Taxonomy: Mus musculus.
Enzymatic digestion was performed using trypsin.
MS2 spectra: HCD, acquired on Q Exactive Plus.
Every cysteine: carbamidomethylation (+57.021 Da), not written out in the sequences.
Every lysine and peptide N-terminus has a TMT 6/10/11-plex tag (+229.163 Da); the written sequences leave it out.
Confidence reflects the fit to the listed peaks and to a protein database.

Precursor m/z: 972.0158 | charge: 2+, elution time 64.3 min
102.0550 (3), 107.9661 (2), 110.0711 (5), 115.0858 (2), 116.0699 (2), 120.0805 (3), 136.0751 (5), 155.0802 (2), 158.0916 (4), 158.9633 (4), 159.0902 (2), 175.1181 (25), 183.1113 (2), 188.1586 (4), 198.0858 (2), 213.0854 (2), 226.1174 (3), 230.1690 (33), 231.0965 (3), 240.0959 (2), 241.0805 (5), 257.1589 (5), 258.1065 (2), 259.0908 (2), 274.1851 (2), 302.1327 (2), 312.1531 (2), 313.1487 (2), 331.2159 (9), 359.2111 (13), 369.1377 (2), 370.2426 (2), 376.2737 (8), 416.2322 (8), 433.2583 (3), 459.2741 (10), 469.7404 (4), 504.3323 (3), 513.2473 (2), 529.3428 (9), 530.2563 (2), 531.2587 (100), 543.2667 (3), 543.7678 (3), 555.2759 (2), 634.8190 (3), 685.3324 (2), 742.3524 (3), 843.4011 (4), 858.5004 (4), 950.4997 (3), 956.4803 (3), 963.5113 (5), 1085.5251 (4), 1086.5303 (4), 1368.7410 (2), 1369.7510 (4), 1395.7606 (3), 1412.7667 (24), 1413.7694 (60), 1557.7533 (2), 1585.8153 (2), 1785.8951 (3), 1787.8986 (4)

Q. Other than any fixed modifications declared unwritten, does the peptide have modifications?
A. No, none to report.

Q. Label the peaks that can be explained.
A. 102.0550 -> imm E, 155.0802 -> int. PG, 158.0916 -> y1-NH3, 175.1181 -> y1, 213.0854 -> int. DP, 230.1690 -> tag ion, 231.0965 -> int. TE, 257.1589 -> y2-NH3, 274.1851 -> y2, 302.1327 -> int. TEA, 313.1487 -> int. PGGT, 331.2159 -> a1, 359.2111 -> b1, 370.2426 -> y3-NH3, 416.2322 -> b2, 513.2473 -> b3-H2O, 529.3428 -> y5, 531.2587 -> b3, 555.2759 -> int. PGGTLE, 685.3324 -> b5, 742.3524 -> b6, 843.4011 -> b7, 858.5004 -> y8, 956.4803 -> b8, 1085.5251 -> b9, 1086.5303 -> b9 13C, 1412.7667 -> y14

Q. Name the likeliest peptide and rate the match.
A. EGDPGGTLEVTEAALVR - secure

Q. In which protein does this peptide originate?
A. Gamma-tubulin complex component 3 (Tubgcp3, P58854), residues 234 to 250.

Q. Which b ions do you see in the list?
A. b1, b2, b3, b5, b6, b7, b8 and b9.

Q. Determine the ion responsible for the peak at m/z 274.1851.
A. Assignment for m/z 274.1851: y2, i.e. the last 2 residues (VR), charge 1+.